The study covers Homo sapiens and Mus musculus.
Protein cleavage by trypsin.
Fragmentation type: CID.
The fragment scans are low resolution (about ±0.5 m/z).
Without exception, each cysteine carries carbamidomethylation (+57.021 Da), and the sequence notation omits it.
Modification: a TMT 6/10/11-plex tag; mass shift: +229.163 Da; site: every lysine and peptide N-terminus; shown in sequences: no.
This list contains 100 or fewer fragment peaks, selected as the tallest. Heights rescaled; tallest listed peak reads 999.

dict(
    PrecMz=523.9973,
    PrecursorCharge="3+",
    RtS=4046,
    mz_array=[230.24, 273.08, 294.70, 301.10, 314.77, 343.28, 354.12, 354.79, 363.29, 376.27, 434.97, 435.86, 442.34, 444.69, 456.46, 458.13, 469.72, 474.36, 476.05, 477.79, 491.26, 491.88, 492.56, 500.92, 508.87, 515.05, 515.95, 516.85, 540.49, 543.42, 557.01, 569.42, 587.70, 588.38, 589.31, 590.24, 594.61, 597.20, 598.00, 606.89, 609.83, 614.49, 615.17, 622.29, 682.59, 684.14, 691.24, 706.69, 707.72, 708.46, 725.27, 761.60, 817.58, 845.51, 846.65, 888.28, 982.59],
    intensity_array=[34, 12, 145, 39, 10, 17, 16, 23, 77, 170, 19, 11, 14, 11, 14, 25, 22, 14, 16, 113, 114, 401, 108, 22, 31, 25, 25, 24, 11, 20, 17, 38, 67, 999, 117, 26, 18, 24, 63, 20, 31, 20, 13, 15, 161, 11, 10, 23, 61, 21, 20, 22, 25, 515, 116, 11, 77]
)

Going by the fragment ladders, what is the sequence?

The precursor ion (m/z 523.9973, charge 3+) has a neutral mass of 1568.970 Da.

y series read C-terminus first; origin at water plus a proton (19.018):
y1 376.27: +357.25 = K(+229.16)
y2 491.26: +114.99 = D
y3 588.38: +97.12 = P
MH+ exceeds the last y ion by 981.60, corresponding to an unresolved gap

From the N-terminus, the b series, with one proton (1.007) as its origin:
b? 569.42: +568.41 = an unresolved gap
b? 682.59: +113.17 = L/I
b? 845.51: +162.92 = Y
b? 982.59: +137.08 = H
From the final b ion to the full peptide (MH+, water subtracted): 569.38 = an unresolved gap

Together the steps give <568.41>LYHPDK, with each open stretch written as its mass. Each L may be isoleucine.

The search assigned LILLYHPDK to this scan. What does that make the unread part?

(+229.16)-LIL weighs 568.415, for the gap of 568.41.
Whole peptide: calculated 1568.970 Da, measured 1568.970.

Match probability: 0.99
Matched peaks:
mz,ion
294.70,y3++
363.29,y4++
376.27,y1
491.26,y2
491.88,b6++
569.42,b3
588.38,y3
589.31,y3 M+1
598.00,b8++
682.59,b4
845.51,b5
846.65,b5 M+1
982.59,b6